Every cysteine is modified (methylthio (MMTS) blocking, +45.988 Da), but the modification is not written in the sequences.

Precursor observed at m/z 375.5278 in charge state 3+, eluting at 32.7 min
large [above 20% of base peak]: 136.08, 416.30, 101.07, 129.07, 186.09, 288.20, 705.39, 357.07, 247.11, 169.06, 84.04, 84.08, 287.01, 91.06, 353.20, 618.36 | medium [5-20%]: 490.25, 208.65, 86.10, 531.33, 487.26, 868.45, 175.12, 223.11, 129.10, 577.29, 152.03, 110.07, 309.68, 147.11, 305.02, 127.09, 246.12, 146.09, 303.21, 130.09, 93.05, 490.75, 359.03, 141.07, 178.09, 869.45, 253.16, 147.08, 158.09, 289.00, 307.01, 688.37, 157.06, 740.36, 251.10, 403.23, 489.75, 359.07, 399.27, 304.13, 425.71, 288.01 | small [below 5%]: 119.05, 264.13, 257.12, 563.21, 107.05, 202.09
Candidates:
* AGQYSSDLRK, very high
Chemical formula: C47H77N15O17
Monoisotopic mass: 1123.5622 Da
Matched intensity: 58%
Bond coverage: 8 of 9
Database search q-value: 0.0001
From protein: Complement C3 (C3, Q2UVX4)
Protein positions: 681-690
Neutral mass: 1123.562 Da
Fragment ions: Q-17 immonium = 84.04, K-17 immonium = 84.08, L/I immonium = 86.10, a2 = 101.07, b2 = 129.07, y1-18 = 129.10, y1-17 = 130.09, Y immonium = 136.08, y1 = 147.11, int. GQ-28 = 158.09, int. GQ = 186.09, y3(2+) = 208.65, int. YS-28 = 223.11, int. YS = 251.10, b3 = 257.12, y2 = 303.21, y5(2+) = 309.68, y6(2+) = 353.20, y3-17 = 399.27, y3 = 416.30, y8-18(2+) = 489.75, y4 = 531.33, y5 = 618.36, y6 = 705.39, y7 = 868.45

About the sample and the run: Taxonomy: Homo sapiens. Experimental condition: material: nuclear extract of leukemia cells; treatment: anti-BRD4 pull-down; extract: BRD4 immunopurification, on-bead digest. Proteolysis: trypsin. Run on Q Exactive, fragmented with HCD.